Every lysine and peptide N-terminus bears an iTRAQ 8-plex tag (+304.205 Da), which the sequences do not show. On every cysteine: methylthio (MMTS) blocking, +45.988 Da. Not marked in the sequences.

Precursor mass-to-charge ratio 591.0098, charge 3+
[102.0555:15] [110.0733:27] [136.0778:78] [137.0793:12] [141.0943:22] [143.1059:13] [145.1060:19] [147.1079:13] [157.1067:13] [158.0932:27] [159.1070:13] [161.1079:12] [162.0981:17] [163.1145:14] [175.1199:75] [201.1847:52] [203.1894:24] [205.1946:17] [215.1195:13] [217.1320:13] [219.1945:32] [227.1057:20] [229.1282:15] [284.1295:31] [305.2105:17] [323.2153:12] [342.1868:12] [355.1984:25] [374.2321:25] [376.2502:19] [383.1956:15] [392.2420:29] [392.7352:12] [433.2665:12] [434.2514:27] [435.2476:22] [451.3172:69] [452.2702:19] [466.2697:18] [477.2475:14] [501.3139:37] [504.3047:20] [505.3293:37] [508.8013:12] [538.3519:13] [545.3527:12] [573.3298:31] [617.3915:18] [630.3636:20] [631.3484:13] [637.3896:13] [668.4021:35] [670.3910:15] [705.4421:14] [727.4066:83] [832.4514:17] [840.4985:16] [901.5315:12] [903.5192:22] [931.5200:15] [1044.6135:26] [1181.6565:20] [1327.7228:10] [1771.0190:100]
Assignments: 175.1199 = y1 +R, 501.3139 = y5, 630.3636 = y6 +E, 727.4066 = y7 +P, 840.4985 = y8 +I, 1181.6565 = y11 +PPF, 434.2514 = b1 +E, 392.7352 = b4++ +RPP, 931.5200 = b5 +F, 466.2697 = b5++, 1044.6135 = b6 +I, 1327.7228 = b9 +PEG, 157.1067 = y1-H2O, 158.0932 = y1-NH3, 229.1282 = y2-NH3, 355.1984 = y7-H2O++, 573.3298 = b2-NH3, 670.3910 = b3-NH3, 1771.0190 = prec, 102.0555 = immonium E, 305.2105 = whole tag
Best match: ERPPFIPEGVVAR (0.99)
PTMs: only the fixed ones; Calculated mass: 1770.0095 Da; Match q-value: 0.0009; From protein: GTP-binding protein 4 (GTPBP4, Q9BZE4); Species: Homo sapiens; Observed mass: 1770.008 Da; Order not shown by the fragments: V10-A12

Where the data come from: Sampled organism(s): Homo sapiens. Sample conditions: strain: Calu-3; material: cells. The enzyme used for digestion was trypsin. The instrument in this experiment was TripleTOF 5600.